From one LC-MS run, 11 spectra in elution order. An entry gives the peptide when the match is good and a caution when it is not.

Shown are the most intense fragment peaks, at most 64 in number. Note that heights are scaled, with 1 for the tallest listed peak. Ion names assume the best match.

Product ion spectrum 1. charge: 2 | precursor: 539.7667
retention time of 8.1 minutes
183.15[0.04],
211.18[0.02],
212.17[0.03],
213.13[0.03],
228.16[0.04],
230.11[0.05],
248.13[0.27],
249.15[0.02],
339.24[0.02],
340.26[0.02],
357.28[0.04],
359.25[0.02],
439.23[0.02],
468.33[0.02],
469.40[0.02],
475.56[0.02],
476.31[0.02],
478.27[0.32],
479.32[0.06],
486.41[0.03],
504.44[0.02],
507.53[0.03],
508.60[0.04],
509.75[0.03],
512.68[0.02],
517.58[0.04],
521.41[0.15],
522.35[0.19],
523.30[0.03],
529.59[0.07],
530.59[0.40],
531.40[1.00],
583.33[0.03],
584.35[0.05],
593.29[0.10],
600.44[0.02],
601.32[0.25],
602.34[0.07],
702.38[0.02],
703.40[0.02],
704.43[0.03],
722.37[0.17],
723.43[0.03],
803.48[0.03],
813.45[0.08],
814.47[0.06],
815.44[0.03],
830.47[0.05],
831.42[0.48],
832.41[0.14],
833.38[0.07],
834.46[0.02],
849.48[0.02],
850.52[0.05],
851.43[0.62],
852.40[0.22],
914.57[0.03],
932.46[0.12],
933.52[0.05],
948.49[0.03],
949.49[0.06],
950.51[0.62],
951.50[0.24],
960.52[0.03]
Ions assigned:
b_2-NH3 211.18
b_2 228.16
y_2 248.13
b_3-H2O 339.24
b_3-NH3 340.26
b_3 357.28
y_3-H2O 359.25
b_4-H2O 468.33
y_4 478.27
y_4 M+1 479.32
b_4 486.41
p-H2O++ 530.59
b_5-H2O 583.33
b_5-NH3 584.35
y_5 593.29
b_5 601.32
b_5 M+1 602.34
b_6 702.38
y_6-H2O 704.43
y_6 722.37
y_6 M+1 723.43
b_7-H2O 813.45
b_7 831.42
b_7 M+1 832.41
y_7 851.43
y_7 M+1 852.40
b_8 932.46
y_8 950.51
y_8 M+1 951.50
Matches:
1. KVEQ[+0.9840]DTETK [near certain, 99%]
Backbone bonds with an ion: 8 of 8

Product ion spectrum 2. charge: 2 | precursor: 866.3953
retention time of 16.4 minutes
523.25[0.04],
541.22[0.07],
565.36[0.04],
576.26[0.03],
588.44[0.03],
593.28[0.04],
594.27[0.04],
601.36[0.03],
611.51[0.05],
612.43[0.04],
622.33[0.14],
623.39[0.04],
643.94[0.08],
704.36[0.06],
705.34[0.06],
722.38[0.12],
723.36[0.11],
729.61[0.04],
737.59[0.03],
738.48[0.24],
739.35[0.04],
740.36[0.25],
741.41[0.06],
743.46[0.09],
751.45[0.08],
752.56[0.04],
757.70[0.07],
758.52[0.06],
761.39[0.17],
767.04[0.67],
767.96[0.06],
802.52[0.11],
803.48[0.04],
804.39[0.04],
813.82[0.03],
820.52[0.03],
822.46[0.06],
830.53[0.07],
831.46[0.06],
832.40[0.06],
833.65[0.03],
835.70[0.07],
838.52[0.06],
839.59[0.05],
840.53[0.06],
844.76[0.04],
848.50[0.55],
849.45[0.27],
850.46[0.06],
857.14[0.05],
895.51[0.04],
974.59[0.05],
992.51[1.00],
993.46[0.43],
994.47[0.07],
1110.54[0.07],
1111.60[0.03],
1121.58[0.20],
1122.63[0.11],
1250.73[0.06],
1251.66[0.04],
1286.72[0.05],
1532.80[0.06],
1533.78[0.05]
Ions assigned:
y_5 565.36
b_6-H2O 593.28
b_6-NH3 594.27
y_6 622.33
y_6 M+1 623.39
b_7-H2O 722.38
y_14++ 738.48
b_7 740.36
b_7 M+1 741.41
y_7 751.45
y_7 M+1 752.56
y_15++ 767.04
y_8 838.52
y_9 895.51
y_10-H2O 974.59
y_10 992.51
y_10 M+1 993.46
b_11 1110.54
b_11 M+1 1111.60
y_11 1121.58
y_11 M+1 1122.63
y_12 1250.73
y_12 M+1 1251.66
y_15 1532.80
y_15 M+1 1533.78
Matches:
1. AQGPQQ[+0.9840]Q[+0.9840]PGSEGPSYAK [likely, 80%]
2. AQGPQ[+0.9840]QQ[+0.9840]PGSEGPSYAK [long shot, 15%]

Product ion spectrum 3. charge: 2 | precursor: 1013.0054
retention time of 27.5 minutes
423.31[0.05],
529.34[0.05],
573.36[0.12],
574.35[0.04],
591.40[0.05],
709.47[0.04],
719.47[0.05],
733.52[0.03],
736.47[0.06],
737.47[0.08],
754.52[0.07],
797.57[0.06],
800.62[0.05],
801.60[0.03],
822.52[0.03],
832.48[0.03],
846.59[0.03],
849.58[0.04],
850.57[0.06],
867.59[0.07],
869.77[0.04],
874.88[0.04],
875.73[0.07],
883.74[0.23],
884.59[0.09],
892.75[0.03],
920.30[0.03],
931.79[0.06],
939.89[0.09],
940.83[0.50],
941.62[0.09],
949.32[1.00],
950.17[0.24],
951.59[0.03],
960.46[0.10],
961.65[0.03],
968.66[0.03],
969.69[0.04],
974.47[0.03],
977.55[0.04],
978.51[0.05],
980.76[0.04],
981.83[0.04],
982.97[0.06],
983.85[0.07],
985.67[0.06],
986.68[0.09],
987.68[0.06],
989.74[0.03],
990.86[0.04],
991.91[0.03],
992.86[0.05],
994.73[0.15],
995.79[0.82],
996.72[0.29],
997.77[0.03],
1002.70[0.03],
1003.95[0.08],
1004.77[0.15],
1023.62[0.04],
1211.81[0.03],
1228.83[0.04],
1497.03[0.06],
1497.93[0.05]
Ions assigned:
y_7 797.57
b_7 846.59
b_15++ 883.74
b_16++ 939.89
a_8 974.47
b_8 1002.70
p-H2O++ 1003.95
y_9 1023.62
Matches:
1. NREELGFRPEYSASQ[+0.9840]LK [toss-up, 60%]

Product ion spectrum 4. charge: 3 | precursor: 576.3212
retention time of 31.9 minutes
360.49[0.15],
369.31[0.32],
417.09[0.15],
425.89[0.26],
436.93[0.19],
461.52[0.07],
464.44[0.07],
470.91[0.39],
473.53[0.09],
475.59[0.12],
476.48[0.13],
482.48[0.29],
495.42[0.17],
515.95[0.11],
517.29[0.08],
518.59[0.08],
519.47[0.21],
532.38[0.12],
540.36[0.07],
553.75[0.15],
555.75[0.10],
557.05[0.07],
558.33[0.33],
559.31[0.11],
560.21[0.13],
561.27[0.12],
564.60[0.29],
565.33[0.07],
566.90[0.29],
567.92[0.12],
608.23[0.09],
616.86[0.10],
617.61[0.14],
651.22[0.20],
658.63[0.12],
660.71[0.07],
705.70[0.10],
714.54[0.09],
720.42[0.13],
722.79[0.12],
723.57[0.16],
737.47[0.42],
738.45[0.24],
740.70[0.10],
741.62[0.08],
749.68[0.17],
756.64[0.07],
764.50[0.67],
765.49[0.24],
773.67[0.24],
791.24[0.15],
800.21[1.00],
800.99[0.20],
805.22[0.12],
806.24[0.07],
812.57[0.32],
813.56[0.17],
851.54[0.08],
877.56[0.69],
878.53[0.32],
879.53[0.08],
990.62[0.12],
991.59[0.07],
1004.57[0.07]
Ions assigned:
b_6++ 369.31
b_7++ 425.89
b_8++ or b_12+++ 482.48
y_4 495.42
y_9++ 564.60
b_10++ 616.86
y_5 651.22
b_6-NH3 720.42
b_6 737.47
b_6 M+1 738.45
y_12++ 749.68
y_6 764.50
y_6 M+1 765.49
b_13++ 773.67
y_13++ 800.21
y_7 877.56
y_7 M+1 878.53
y_8 990.62
y_8 M+1 991.59
Matches:
1. KTQLEHILLRPDTY [near certain, 99%]
Backbone bonds with an ion: 9 of 13

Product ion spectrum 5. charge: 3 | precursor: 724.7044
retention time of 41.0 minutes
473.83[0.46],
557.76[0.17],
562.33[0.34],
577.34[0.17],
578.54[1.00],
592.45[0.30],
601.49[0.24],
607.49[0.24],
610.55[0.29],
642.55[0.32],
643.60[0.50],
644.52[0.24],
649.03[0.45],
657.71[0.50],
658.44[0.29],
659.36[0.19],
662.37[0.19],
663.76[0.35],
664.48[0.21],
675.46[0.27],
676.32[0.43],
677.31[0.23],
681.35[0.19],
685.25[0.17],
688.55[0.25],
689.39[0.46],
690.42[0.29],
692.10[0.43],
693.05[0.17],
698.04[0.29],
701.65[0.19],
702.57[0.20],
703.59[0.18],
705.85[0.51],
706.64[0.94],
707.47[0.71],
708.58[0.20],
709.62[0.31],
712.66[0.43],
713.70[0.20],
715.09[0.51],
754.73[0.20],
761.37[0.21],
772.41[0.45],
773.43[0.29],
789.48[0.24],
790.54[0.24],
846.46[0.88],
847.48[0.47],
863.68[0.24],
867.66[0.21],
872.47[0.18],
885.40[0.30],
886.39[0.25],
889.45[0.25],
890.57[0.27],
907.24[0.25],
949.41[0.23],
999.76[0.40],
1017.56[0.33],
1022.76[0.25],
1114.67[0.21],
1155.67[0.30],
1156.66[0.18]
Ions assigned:
b_11++ 557.76
y_6 562.33
y_12++ 578.54
b_12++ 607.49
y_14++ 642.55
b_13++ 663.76
y_7 676.32
y_7 M+1 677.31
b_6 689.39
y_15++ 692.10
b_7-H2O or y_8-NH3 772.41
y_8 789.48
y_9 846.46
y_9 M+1 847.48
b_17++ 863.68
b_8-NH3 872.47
b_8 889.45
b_18++ 907.24
b_21++ 999.76
b_10 1017.56
b_11 1114.67
y_12 1155.67
y_12 M+1 1156.66
Matches:
1. IM[+15.9949]DQ[+0.9840]AITVGAPVIGLNDSGGAR [likely, 80%]

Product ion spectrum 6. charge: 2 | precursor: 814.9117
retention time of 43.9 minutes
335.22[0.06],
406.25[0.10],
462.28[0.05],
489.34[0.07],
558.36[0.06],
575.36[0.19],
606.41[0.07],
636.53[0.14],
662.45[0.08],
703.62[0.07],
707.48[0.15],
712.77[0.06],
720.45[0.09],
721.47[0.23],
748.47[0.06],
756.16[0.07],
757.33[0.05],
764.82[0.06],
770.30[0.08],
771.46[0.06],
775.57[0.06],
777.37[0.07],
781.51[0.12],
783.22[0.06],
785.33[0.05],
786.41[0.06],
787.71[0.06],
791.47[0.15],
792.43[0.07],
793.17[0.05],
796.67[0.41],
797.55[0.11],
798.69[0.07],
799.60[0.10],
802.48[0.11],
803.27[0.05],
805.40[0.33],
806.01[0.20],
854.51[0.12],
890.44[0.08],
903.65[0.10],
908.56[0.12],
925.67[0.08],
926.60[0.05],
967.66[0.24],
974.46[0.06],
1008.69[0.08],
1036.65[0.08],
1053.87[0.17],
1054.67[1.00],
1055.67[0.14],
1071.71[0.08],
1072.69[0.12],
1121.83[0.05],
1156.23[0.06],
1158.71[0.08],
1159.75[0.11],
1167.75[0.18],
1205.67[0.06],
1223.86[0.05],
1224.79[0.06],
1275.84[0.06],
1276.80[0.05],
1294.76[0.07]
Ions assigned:
y_3 335.22
y_4 406.25
b_4 462.28
b_5-NH3 558.36
b_5 575.36
y_6 606.41
b_6 662.45
y_7 721.47
a_7 781.51
b_7-H2O 791.47
y_8-H2O 802.48
p-H2O++ 806.01
b_8 908.56
y_9 967.66
y_10-H2O 1036.65
y_10 1054.67
y_10 M+1 1055.67
y_11 1167.75
b_11-H2O 1205.67
b_12 1294.76
Matches:
1. GFQ[+0.9840]QISFVN[+0.9840]SIATSK [likely, 65%]
2. GFQQ[+0.9840]ISFVN[+0.9840]SIATSK [long shot, 35%]

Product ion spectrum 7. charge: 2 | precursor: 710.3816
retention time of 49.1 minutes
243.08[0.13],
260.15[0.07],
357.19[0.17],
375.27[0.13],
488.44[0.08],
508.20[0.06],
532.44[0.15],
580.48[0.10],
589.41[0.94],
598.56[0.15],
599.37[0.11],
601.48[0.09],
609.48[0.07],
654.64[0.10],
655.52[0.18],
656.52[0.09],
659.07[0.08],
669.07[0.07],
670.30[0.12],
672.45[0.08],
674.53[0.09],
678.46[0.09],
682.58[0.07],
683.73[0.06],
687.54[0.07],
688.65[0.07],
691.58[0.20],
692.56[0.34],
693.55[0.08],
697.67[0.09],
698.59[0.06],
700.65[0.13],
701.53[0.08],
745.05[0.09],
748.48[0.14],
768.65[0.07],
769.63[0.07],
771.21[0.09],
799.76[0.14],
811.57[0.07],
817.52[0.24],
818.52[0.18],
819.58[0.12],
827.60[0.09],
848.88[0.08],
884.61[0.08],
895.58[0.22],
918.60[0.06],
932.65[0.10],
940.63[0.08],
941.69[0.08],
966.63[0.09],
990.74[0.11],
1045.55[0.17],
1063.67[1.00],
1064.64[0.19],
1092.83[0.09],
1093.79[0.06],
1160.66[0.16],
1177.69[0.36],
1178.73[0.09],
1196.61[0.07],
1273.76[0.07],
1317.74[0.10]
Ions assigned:
b_2 243.08
y_2 260.15
b_3 357.19
y_3 375.27
y_4 488.44
b_5-NH3 508.20
y_9++ 532.44
y_10-H2O++ 580.48
y_10++ 589.41
y_5 601.48
b_6 672.45
y_6 748.48
y_7 895.58
b_8 932.65
y_8 966.63
b_9 1045.55
y_9 1063.67
y_9 M+1 1064.64
b_10 1160.66
y_10 1177.69
y_10 M+1 1178.73
b_11 1273.76
Matches:
1. LENPAFM[+15.9949]LLDLK [near certain, 99%]
Backbone bonds with an ion: 10 of 11

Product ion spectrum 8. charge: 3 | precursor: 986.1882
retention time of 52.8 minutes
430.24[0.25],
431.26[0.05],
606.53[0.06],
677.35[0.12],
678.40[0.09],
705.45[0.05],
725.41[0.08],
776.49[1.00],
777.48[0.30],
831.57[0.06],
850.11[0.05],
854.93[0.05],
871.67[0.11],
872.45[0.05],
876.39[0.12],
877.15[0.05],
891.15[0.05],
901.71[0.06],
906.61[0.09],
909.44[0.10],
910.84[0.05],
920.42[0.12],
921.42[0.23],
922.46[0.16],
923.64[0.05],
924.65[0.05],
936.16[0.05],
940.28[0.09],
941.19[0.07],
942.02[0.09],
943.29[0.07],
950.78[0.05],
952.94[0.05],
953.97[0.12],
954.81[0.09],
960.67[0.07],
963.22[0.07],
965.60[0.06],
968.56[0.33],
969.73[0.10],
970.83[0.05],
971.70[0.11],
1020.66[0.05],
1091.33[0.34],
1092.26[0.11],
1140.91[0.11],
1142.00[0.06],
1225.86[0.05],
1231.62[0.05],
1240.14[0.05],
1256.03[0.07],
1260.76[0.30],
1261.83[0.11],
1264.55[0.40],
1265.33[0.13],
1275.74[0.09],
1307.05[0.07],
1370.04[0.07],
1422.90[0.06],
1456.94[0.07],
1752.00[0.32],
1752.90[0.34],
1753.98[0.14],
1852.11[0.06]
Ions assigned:
y_4 430.24
y_4 M+1 431.26
b_8 677.35
b_9 776.49
b_9 M+1 777.48
y_8 906.61
b_14 1225.86
y_12 1260.76
y_12 M+1 1261.83
b_27++ 1264.55
y_14 1456.94
Matches:
1. VAPAPAAVVPPTGPGM[+15.9949]APVPTGVFTDIPISN [likely, 75%]
2. VAPAPAAVVPPTGP[+15.9949]GMAPVPTGVFTDIPISN [long shot, 5%]

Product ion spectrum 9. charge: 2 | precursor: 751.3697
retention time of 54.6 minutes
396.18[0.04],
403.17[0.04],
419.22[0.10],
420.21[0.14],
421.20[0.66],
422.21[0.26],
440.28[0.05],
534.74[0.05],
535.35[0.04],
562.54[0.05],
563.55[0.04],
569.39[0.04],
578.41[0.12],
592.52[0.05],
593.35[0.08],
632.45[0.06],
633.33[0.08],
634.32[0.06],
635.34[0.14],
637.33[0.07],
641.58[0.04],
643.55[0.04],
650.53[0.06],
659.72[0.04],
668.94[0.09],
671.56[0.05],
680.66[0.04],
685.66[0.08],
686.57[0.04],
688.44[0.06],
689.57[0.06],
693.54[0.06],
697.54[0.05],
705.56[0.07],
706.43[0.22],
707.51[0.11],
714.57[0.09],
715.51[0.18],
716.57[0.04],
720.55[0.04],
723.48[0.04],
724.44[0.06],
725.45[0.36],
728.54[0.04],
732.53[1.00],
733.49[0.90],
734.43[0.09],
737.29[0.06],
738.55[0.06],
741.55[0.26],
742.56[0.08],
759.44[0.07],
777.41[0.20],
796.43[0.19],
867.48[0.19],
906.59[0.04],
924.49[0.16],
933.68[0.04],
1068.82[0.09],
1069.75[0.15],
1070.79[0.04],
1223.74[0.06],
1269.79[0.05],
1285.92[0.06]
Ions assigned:
y_6 578.41
b_6 635.34
b_7-H2O 688.44
b_7 706.43
b_7 M+1 707.51
y_7 725.45
b_8-H2O 759.44
b_8 777.41
y_8 796.43
y_9 867.48
b_9-H2O 906.59
b_9 924.49
b_13 1223.74
Matches:
1. AYSEALAAFGNGALF [very likely, 90%]
Backbone bonds with an ion: 5 of 14

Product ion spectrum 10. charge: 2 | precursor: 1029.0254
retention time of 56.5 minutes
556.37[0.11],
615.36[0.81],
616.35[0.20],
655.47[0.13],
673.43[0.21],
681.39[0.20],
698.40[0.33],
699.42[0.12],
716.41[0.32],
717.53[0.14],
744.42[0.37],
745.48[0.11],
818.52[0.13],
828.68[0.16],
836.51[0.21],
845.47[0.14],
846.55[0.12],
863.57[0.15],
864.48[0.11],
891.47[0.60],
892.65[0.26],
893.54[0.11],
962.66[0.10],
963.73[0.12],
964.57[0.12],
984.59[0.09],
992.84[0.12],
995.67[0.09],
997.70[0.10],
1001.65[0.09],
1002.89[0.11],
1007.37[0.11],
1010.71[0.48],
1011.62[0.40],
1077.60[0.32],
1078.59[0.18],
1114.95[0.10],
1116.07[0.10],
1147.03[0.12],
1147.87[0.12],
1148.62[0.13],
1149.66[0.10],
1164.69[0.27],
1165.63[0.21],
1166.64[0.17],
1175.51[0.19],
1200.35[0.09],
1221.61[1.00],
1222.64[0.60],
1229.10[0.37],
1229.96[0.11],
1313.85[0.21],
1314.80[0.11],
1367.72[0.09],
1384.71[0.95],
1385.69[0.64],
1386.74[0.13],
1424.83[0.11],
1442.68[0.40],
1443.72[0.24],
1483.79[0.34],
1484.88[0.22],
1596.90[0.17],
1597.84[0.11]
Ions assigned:
b_5-H2O 556.37
y_5 615.36
y_5 M+1 616.35
b_6-H2O 655.47
b_6 673.43
y_6 744.42
y_6 M+1 745.48
b_7-H2O 818.52
b_7 836.51
y_7 891.47
y_7 M+1 892.65
y_8 1077.60
y_8 M+1 1078.59
b_10-H2O 1148.62
b_10-H2O M+1 1149.66
y_9 1164.69
y_9 M+1 1165.63
y_10 1221.61
y_10 M+1 1222.64
y_11 1384.71
y_11 M+1 1385.69
b_12 1442.68
b_12 M+1 1443.72
y_12 1483.79
y_12 M+1 1484.88
y_13 1596.90
y_13 M+1 1597.84
Matches:
1. M[+15.9949]SLLLVYGSWFQ[+0.9840]PTIER [near certain, 99%]
Backbone bonds with an ion: 9 of 16

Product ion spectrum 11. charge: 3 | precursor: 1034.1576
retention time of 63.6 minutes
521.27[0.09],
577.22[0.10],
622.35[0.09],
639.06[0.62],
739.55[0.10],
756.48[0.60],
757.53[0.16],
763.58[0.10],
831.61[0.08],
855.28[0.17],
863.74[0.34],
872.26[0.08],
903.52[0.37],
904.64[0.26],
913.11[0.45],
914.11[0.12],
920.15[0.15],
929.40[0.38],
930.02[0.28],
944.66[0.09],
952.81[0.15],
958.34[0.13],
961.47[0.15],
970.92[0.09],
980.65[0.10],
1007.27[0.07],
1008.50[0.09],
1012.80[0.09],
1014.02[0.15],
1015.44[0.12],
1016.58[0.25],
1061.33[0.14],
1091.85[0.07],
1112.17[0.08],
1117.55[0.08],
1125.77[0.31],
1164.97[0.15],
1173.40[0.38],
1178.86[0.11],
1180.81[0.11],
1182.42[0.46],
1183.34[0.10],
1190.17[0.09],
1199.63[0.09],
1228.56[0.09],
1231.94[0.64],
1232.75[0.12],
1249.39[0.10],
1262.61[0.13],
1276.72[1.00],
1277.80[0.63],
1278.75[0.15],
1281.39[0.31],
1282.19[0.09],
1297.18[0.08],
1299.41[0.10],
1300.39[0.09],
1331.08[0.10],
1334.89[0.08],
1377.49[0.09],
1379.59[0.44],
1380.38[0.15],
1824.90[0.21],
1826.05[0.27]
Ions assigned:
b_6-NH3 622.35
y_11++ 639.06
y_7 756.48
y_7 M+1 757.53
b_15++ 863.74
y_15++ 872.26
y_8 903.52
y_8 M+1 904.64
b_16++ 913.11
b_17++ 961.47
b_9 980.65
y_9-NH3 1015.44
y_18++ 1061.33
y_19++ 1125.77
b_20++ 1173.40
y_20++ 1182.42
b_11-NH3 1228.56
y_21++ 1231.94
y_11 1276.72
y_11 M+1 1277.80
y_22++ 1281.39
y_23++ 1331.08
b_23++ 1334.89
y_24++ 1379.59
b_16 1824.90
b_16 M+1 1826.05
Matches:
1. DNNPVVVLENELM[+15.9949]YGVPFEFPPEAQSK + a sodium ion in place of a proton (+21.982 Da) (site open) [toss-up, 40%]

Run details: Origin (species): Homo sapiens. The study maps proteins bound to the long non-coding RNA TUG1 in HEK293T cells by CRISPR-guided proximity biotinylation (CARPID) followed by quantitative mass spectrometry, under normal conditions and after camptothecin treatment. MALAT1-targeted CARPID serves as a specificity comparison. Conditions of this sample: strain: HEK293T; material: cells; treatment: bait: MALAT1-targeting guide RNA; method: CARPID proximity labelling, LC-MS/MS. The protein sample was treated with trypsin for digestion. Low-resolution MS/MS; allow 0.5 m/z on fragment masses.